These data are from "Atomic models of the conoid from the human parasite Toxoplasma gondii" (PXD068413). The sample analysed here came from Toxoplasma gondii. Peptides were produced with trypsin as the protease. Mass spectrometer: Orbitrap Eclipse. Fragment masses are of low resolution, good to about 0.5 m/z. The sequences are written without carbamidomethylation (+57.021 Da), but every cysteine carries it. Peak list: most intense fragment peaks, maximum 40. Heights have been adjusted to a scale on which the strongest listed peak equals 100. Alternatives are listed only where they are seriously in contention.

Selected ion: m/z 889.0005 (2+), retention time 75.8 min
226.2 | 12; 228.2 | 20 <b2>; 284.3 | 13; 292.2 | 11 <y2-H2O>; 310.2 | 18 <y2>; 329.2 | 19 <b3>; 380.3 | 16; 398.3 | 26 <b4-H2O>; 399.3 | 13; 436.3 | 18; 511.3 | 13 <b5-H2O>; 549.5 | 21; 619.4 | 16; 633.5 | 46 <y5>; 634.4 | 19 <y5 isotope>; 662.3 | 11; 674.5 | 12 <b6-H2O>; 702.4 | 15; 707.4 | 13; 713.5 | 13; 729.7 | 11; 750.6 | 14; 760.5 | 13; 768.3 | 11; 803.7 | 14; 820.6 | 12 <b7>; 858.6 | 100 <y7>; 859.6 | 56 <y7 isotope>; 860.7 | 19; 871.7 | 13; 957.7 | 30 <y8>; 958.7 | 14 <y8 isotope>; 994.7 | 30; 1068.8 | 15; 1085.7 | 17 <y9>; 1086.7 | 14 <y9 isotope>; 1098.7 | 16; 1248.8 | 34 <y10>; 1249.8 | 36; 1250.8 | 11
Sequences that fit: {"INTSIYQVPQPIIYK": "99%"}
Modifications: none | Monoisotopic mass: 1775.9822 Da | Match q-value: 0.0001 | From protein: Ribosomal protein S7 (TGME49_302057, S8G827) | Precursor neutral mass: 1775.986 Da | Stretches of unproven order: I1-N2, S4-I5, P9-Q10, P11-I13, Y14-K15